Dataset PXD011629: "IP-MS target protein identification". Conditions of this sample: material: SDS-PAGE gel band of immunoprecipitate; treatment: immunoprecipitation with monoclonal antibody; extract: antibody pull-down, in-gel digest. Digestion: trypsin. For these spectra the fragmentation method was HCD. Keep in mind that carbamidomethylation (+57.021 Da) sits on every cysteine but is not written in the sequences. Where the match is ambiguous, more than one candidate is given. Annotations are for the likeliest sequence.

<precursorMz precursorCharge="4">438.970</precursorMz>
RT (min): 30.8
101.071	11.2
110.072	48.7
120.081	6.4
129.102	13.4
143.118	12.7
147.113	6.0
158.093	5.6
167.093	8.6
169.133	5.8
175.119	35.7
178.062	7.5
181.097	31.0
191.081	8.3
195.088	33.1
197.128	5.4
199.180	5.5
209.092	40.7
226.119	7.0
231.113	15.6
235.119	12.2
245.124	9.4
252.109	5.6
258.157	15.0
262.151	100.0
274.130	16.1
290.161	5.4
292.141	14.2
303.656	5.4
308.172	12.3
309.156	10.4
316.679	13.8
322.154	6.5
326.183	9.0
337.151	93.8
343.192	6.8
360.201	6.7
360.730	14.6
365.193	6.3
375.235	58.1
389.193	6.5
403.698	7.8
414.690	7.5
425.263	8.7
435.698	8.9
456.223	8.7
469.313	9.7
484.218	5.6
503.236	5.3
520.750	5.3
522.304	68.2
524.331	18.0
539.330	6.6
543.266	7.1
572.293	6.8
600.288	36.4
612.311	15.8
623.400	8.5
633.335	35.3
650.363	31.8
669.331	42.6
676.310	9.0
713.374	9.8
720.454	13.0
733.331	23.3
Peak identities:
| m/z | ion |
|---|---|
| 175.119 | y1 +R |
| 322.154 | y2 +M[+15.9949] |
| 676.310 | y5 +PQE |
| 733.331 | y6 +G |
| 435.698 | y7^2 +H |
| 520.750 | y9^2 +LG |
| 292.141 | b3 +GPH |
| 389.193 | b4 +P |
| 543.266 | b6 +PG |
| 600.288 | b7 +G |
| 713.374 | b8 +L |
| 158.093 | y1-17 |
| 258.157 | y2-64 |
| 612.311 | y5-64 |
| 669.331 | y6-64 |
| 403.698 | y7-64^2 |
| 274.130 | b3-18 |
| 572.293 | a7 |
| 252.109 | internal GHG |
| 308.172 | internal LGH |
| 309.156 | internal PPGG |
| 365.193 | internal LGHG |
| 101.071 | imm(Q) |
| 110.072 | imm(H) |
Candidate sequences:
- GPHPPGGLLGHGPQEM[+15.9949]R (confident)
Monoisotopic mass: 1751.8526 Da; Backbone bonds with an ion: 10 of 16; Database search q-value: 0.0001; Organism: Homo sapiens; Measured neutral mass: 1751.851 Da